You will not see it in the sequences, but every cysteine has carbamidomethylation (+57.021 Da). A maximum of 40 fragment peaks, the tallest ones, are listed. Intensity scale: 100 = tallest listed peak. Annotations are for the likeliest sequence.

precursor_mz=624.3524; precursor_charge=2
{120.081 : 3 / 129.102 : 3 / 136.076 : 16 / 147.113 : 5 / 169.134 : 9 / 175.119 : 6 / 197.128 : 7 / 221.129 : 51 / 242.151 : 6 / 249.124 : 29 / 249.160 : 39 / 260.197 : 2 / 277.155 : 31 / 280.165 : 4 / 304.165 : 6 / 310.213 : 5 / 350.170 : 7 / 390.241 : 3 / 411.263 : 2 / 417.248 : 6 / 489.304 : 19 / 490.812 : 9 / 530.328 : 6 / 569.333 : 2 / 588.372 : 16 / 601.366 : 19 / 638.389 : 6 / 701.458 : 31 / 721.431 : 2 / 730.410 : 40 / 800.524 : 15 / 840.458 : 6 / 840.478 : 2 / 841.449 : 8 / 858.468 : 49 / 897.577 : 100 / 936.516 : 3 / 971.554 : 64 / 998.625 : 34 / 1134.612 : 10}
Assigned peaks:
175.119: y1 +R
304.165: y2 +E
417.248: y3 +L
530.328: y4 +L
601.366: y5 +A
730.410: y6 +E
858.468: y7 +Q
971.554: y8 +L
1134.612: y9 +Y
277.155: b2 +LY
390.241: b3 +L
840.458: y7-H2O
841.449: y7-NH3
249.160: a2
242.151: internal LQ
136.076: imm Y
Peptide call: LYLQEALLER (firm)
Monoisotopic mass: 1246.6921 Da
Precursor error: -1.5 ppm
Share of listed intensity explained: 46%
Bonds covered: 9 of 9
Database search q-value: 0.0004

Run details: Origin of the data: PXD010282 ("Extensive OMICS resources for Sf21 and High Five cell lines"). Species listed for the study: Spodoptera frugiperda and Trichoplusia ni. Sample details: strain: High Five; material: cells; extract: tryptic peptides, high pH reversed-phase prefractionated; method: MaxQuant Andromeda peak list, HCD FTMS. enzyme=trypsin. The software merged each recognised isotope cluster into one peak at charge 1.